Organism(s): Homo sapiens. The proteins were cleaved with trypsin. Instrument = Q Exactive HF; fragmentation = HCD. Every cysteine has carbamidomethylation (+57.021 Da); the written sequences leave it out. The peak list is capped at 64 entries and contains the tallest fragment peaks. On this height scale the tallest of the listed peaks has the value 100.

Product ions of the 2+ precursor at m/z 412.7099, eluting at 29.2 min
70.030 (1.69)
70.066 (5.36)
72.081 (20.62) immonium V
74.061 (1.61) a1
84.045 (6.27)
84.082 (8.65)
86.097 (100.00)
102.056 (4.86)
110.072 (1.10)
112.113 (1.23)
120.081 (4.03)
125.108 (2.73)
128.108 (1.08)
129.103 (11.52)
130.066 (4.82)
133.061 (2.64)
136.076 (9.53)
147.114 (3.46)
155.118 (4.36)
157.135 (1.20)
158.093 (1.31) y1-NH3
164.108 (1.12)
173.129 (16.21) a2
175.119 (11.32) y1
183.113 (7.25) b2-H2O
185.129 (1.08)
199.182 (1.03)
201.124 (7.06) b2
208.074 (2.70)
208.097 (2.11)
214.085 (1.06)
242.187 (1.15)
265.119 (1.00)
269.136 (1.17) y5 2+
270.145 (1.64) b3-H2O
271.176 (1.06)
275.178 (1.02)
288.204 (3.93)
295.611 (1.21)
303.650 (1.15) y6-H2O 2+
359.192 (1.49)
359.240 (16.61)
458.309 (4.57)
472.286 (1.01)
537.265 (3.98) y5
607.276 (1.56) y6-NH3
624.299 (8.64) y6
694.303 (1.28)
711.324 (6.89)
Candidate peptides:
#1 TVSSSSTR - fairly high, 90%
PTMs: none
Elemental formula: C31H57N11O15
Theoretical neutral mass: 823.4036 Da
Precursor mass error: +2.0 ppm
Intensity explained: 27%
Backbone bonds with an ion: 3 of 7
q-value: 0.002
Protein match: Coiled-coil domain-containing protein 178 (CCDC178, Q5BJE1)
Precursor neutral mass: 823.405 Da
Order taken from the database: T1-V2, S4-T7